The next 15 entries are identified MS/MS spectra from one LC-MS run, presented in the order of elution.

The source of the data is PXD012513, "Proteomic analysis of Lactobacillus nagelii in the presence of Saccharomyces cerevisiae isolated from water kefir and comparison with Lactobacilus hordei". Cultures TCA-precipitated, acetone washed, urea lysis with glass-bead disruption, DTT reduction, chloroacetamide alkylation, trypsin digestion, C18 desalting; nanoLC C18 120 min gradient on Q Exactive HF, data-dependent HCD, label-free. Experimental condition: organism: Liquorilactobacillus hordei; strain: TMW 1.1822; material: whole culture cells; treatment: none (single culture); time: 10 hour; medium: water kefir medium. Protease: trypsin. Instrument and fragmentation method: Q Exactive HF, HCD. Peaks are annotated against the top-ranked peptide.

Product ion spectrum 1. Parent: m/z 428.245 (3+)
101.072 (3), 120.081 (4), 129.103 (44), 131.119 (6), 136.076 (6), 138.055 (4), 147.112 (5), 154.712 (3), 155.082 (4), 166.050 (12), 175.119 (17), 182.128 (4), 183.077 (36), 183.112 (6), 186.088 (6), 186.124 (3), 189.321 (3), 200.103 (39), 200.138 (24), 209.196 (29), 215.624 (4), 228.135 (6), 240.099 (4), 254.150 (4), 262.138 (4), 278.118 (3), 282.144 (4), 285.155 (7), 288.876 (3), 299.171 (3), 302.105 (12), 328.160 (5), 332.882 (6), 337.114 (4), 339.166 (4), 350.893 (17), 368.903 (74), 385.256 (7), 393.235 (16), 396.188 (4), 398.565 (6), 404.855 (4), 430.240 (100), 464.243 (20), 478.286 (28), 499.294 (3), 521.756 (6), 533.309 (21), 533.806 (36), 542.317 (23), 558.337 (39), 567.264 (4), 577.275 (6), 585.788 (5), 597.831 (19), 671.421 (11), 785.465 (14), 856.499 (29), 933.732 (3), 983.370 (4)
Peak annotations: 175.119: y1 +R | 430.240: y4 +PTG | 215.624: y4 2+ | 558.337: y5 +K | 671.421: y6 +I | 785.465: y7 +N | 393.235: y7 2+ | 856.499: y8 +A | 478.286: y9 2+ +V | 542.317: y10 2+ +Q | 200.103: b2 +AQ | 328.160: b3 +Q | 533.309: y10-H2O 2+ | 533.806: y10-NH3 2+ | 597.831: y11-NH3 2+ | 183.077: b2-NH3 | 186.088: int(AN) | 200.138: int(QV-CO) | 228.135: int(QV) | 285.155: int(VAN) | 299.171: int(QVA) | 101.072: Q immonium
Possible peptides:
1. AQQVANIKPTGR, probability 99%
Formula: C54H95N19O17
Cleavages seen: 8 of 11

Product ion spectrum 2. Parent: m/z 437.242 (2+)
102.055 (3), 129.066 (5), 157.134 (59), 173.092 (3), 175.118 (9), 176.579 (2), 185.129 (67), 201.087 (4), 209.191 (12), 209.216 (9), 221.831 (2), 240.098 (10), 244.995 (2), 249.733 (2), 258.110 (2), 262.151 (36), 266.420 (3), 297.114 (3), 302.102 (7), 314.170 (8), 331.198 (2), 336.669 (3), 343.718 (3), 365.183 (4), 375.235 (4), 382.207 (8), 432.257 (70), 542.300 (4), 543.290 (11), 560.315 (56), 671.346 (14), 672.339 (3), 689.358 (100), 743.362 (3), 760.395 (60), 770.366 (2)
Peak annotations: 175.118: y1 +R | 262.151: y2 +S | 375.235: y3 +I | 432.257: y4 +G | 560.315: y5 +Q | 689.358: y6 +E | 760.395: y7 +A | 185.129: b2 +LA | 314.170: b3 +E | 542.300: y5-H2O | 543.290: y5-NH3 | 671.346: y6-H2O | 336.669: y6-NH3 2+ | 743.362: y7-NH3 | 157.134: a2 | 173.092: int(AE-CO) | 201.087: int(AE) | 240.098: int(EQ-H2O) | 258.110: int(EQ) | 102.055: E immonium
Possible peptides:
1. LAEQGISR, probability 99%
Formula: C36H64N12O13
Cleavages seen: 7 of 7

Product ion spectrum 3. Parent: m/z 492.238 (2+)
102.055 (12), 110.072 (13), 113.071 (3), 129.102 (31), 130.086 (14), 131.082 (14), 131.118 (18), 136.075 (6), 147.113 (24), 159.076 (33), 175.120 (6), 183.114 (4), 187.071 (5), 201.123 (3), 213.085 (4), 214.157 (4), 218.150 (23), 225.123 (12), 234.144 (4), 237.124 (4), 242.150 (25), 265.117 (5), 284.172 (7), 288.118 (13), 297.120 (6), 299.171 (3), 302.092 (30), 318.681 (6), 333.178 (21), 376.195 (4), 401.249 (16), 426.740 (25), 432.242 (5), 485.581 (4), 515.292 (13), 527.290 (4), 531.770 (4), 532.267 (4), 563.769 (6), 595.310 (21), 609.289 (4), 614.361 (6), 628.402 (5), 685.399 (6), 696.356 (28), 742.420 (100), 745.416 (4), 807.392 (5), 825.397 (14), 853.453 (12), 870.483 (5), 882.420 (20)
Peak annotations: 147.113: y1 +K | 218.150: y2 +A | 333.178: y3 +D | 432.242: y4 +V | 595.310: y5 +Y | 696.356: y6 +T | 825.397: y7 +E | 882.420: y8 +G | 159.076: b2 +TG | 288.118: b3 +E | 129.102: y1-H2O | 130.086: y1-NH3 | 201.123: y2-NH3 | 807.392: y7-H2O | 131.082: a2 | 102.055: E immonium | 136.075: Y immonium
Possible peptides:
1. TGETYVDAK, probability 99%
Formula: C42H66N10O17
Cleavages seen: 8 of 8

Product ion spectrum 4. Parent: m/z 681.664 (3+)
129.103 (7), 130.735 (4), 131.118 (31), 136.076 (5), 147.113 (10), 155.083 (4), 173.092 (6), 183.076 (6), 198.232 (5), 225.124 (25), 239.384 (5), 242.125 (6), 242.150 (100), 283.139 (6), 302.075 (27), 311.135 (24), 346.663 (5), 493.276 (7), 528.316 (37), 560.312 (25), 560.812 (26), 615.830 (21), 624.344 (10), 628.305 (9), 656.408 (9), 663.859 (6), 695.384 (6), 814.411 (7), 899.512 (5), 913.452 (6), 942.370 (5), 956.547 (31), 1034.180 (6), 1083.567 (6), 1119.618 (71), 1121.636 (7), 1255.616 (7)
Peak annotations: 147.113: y1 +K | 695.384: y6 | 913.452: y8 +AM(ox) | 1083.567: y10 +GI | 1255.616: y12 +GD | 628.305: y12 2+ | 814.411: y16 2+ | 129.103: y1-H2O | 183.076: b2-H2O | 311.135: b3-H2O | 173.092: a2
Possible peptides:
1. EAQSTTGIGDGIAM(ox)PHAKDK, probability 90%
Formula: C84H139N25O32S
Cleavages seen: 6 of 19
Probably mixed in: IQYGGSVKPANVK (2+), giving 242.150: b2 | 528.316: y5 | 656.408: y6 | 956.547: y10 | 1119.618: y11

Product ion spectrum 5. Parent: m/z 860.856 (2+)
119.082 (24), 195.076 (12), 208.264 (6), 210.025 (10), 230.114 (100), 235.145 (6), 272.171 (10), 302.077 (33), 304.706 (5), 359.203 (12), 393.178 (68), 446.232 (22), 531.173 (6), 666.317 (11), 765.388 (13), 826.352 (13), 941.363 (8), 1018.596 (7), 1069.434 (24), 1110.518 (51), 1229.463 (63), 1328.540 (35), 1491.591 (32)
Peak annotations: 272.171: y2 +PR | 359.203: y3 +S | 446.232: y4 +S | 666.317: y6 +GY | 826.352: y7 +C(cam) | 941.363: y8 +D | 1069.434: y9 +Q | 1229.463: y10 +C(cam) | 1328.540: y11 +V | 1491.591: y12 +Y | 230.114: b2 +TQ | 393.178: b3 +Y
Possible peptides:
1. TQYVC(cam)QDC(cam)GYSSPR, probability 99%
Formula: C70H105N21O26S2
Cleavages seen: 10 of 13

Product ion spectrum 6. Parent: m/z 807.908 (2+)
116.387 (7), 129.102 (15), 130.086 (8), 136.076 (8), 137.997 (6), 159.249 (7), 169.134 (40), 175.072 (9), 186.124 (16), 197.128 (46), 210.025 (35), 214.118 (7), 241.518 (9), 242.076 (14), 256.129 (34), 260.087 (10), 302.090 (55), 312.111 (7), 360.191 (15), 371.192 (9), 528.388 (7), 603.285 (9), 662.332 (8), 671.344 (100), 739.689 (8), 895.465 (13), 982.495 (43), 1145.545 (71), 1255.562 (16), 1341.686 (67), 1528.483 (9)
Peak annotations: 895.465: y8 | 982.495: y9 +S | 1145.545: y10 +Y | 1341.686: y12 +PV | 671.344: y12 2+ | 175.072: b2 +SS | 371.192: b4 +VP | 129.102: y1-H2O | 130.086: y1-NH3 | 662.332: y12-H2O 2+ | 256.129: b3-H2O | 169.134: int(VP-CO) | 197.128: int(VP) | 360.191: int(PVY) | 136.076: Y immonium
Possible peptides:
1. SSVPVYSSPEGHQLK, probability 90%
Formula: C71H111N19O24
Cleavages seen: 6 of 14

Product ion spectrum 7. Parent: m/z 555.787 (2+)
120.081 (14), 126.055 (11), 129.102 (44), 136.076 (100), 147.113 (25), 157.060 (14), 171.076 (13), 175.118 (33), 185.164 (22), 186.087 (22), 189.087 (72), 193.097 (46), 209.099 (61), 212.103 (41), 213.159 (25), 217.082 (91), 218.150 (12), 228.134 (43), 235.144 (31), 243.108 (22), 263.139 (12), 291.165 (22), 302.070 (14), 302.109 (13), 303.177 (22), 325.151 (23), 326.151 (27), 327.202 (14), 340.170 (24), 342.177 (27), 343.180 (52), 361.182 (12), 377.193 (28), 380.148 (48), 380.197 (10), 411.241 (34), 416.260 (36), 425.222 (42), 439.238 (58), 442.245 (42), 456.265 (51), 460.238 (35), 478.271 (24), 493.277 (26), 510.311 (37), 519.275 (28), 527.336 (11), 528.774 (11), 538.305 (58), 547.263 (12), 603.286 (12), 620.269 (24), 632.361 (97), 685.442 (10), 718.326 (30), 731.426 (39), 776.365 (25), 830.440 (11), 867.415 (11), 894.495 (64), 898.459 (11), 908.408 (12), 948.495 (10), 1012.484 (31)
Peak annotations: 147.113: y1 +K | 291.165: y3 +SG | 519.275: y5 +EV | 632.361: y6 +I | 731.426: y7 +V | 894.495: y8 +Y | 217.082: b2 +SE | 380.148: b3 +Y | 129.102: y1-H2O | 439.238: y8-NH3 2+ | 189.087: a2 | 136.076: Y immonium
Possible peptides:
1. SEYVIEVSGK, probability 99%
Formula: C49H79N11O18
Cleavages seen: 6 of 9

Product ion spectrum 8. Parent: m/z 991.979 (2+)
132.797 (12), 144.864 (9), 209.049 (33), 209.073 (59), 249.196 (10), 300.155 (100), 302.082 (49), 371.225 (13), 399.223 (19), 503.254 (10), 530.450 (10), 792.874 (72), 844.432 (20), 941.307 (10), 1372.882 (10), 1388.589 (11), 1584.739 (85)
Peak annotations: 503.254: y4 | 844.432: y7 +PMI | 1388.589: y12 | 1584.739: y14 +PV | 792.874: y14 2+ | 300.155: b3 +ADL | 399.223: b4 +V
Possible peptides:
1. ADLVPVGDDQEPMIEQAR, probability 90%
Formula: C83H135N23O31S
Cleavages seen: 5 of 17

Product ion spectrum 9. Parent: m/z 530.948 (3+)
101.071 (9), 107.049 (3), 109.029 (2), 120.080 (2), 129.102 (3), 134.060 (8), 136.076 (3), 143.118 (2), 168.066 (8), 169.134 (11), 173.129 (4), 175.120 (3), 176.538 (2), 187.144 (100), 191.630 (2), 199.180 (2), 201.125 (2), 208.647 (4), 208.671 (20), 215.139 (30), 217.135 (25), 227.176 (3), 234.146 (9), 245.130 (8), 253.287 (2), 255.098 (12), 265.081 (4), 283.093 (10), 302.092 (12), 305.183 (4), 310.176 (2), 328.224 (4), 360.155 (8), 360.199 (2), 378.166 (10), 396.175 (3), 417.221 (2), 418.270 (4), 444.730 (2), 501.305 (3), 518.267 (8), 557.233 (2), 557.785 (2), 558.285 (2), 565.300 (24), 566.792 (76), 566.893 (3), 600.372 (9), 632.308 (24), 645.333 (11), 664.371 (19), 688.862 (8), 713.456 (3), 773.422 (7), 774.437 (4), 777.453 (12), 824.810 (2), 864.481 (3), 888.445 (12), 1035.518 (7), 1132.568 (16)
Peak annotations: 175.120: y1 +R | 417.221: y3 +NQ | 645.333: y5 +DI | 773.422: y6 +K | 888.445: y7 +D | 444.730: y7 2+ | 1035.518: y8 +F | 518.267: y8 2+ | 1132.568: y9 +P | 566.792: y9 2+ | 632.308: y10 2+ +M | 688.862: y11 2+ +I | 215.139: b2 +TL | 328.224: b3 +I | 557.785: y9-H2O 2+ | 558.285: y9-NH3 2+ | 187.144: a2 | 199.180: int(LI-CO) | 217.135: int(IM-CO) | 227.176: int(LI) | 245.130: int(IM) | 360.155: int(PFD) | 101.071: Q immonium | 120.080: F immonium
Possible peptides:
1. TLIMPFDKDINQR, probability 99%
Formula: C70H115N19O21S
Cleavages seen: 9 of 12

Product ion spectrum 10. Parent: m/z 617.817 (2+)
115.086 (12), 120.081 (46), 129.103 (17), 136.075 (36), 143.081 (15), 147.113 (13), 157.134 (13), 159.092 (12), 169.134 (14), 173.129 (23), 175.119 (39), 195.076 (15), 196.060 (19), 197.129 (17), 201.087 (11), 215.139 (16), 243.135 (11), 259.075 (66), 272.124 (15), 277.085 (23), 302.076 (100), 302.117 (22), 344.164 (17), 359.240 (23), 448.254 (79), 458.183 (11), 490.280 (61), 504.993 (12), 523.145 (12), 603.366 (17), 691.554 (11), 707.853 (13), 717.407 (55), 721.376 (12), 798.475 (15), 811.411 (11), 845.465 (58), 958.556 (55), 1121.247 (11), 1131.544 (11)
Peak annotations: 175.119: y1 +R | 359.240: y3 +AL | 490.280: y4 +M | 603.366: y5 +I | 717.407: y6 +N | 845.465: y7 +Q | 958.556: y8 +I | 277.085: b2 +EM(ox) | 259.075: b2-H2O
Possible peptides:
1. EM(ox)IQNIMALR, probability 99%
Formula: C51H91N15O16S2
Cleavages seen: 7 of 9

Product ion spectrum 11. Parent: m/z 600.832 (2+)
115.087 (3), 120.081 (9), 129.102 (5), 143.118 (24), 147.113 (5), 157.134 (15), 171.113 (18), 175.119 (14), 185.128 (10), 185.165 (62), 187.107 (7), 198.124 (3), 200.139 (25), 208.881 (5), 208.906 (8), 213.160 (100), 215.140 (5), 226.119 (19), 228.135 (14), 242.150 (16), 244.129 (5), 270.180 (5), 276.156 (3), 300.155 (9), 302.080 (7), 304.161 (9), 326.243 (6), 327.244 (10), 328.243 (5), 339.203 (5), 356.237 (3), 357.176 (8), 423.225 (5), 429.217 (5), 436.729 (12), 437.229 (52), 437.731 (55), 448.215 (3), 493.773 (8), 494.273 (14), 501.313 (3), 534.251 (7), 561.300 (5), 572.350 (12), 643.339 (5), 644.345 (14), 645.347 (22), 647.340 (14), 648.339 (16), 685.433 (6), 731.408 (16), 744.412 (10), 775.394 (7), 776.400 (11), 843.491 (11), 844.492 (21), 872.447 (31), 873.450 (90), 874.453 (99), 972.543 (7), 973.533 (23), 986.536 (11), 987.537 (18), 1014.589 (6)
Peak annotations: 175.119: y1 +R | 304.161: y2 +E | 645.347: y5 +EVL | 844.492: y7 +AK | 973.533: y8 +E | 228.135: b2 +IN | 357.176: b3 +E | 200.139: a2
Possible peptides:
1. INEAKEVLER, probability 90%
Formula: C51H89N15O18
Cleavages seen: 5 of 9

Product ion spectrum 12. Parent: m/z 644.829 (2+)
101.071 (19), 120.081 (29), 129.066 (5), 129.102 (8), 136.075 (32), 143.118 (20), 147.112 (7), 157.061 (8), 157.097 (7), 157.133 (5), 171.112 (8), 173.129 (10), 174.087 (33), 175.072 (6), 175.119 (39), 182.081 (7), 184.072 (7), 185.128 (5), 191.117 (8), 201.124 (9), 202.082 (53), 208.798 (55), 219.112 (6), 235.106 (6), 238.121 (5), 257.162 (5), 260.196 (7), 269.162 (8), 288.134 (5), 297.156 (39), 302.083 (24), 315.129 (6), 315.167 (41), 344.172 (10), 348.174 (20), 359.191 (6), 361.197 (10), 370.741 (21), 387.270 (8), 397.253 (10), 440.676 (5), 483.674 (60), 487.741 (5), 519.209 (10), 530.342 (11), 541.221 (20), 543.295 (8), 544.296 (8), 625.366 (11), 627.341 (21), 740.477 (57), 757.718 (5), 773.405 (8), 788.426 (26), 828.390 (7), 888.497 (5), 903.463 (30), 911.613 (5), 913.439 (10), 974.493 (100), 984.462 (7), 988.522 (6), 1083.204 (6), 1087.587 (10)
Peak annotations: 147.112: y1 +K | 260.196: y2 +L | 397.253: y3 +H | 625.366: y5 +VE | 788.426: y6 +Y | 903.463: y7 +D | 974.493: y8 +A | 487.741: y8 2+ | 1087.587: y9 +I | 544.296: y9 2+ | 202.082: b2 +NS | 315.167: b3 +I | 129.102: y1-H2O | 184.072: b2-H2O | 297.156: b3-H2O | 174.087: a2 | 136.075: Y immonium
Possible peptides:
1. NSIADYVEHLK, probability 99%
Formula: C57H89N15O19
Cleavages seen: 8 of 10

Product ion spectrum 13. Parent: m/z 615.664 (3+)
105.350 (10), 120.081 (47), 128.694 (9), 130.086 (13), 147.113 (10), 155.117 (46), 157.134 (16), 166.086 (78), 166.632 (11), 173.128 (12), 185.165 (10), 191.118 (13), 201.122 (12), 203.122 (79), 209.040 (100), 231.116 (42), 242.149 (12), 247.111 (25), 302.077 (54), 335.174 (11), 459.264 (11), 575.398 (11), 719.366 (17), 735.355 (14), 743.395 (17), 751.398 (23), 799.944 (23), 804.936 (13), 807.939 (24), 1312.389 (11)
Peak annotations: 147.113: y1 +K | 335.174: y3 +GM | 735.355: y7 | 751.398: y14 2+ | 807.939: y15 2+ +I | 231.116: b2 +VM | 130.086: y1-NH3 | 203.122: a2
Possible peptides:
1. VMIALREPSLGPVM(ox)GMK, probability 85%
2. other, probability 15%
Formula: C80H141N21O22S3
Cleavages seen: 5 of 16

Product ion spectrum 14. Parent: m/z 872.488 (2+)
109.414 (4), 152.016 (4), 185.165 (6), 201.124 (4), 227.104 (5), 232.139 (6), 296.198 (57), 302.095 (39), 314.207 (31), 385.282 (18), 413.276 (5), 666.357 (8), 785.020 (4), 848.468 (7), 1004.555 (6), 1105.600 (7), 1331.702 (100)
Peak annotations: 232.139: y2 +GR | 848.468: y8 | 1004.555: y10 +GV | 1105.600: y11 +T | 1331.702: y13 +PE | 666.357: y13 2+ | 201.124: b2 +IS | 314.207: b3 +L | 413.276: b4 +V | 296.198: b3-H2O | 385.282: a4 | 227.104: int(PE)
Possible peptides:
1. ISLVPETGVGTTMLIGR, probability 90%
Formula: C76H134N20O24S
Cleavages seen: 7 of 16

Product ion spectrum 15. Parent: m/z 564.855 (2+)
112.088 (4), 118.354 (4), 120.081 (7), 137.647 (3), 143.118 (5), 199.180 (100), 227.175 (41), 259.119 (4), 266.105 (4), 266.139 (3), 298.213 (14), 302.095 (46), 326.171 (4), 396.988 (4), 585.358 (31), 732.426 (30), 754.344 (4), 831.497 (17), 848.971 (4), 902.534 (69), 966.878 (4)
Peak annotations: 585.358: y5 | 732.426: y6 +F | 831.497: y7 +V | 902.534: y8 +A | 227.175: b2 +LI | 298.213: b3 +A | 199.180: a2 | 326.171: int(PEV) | 120.081: F immonium
Possible peptides:
1. LIAVFPEVLK, probability 90%
Formula: C56H93N11O13
Cleavages seen: 4 of 9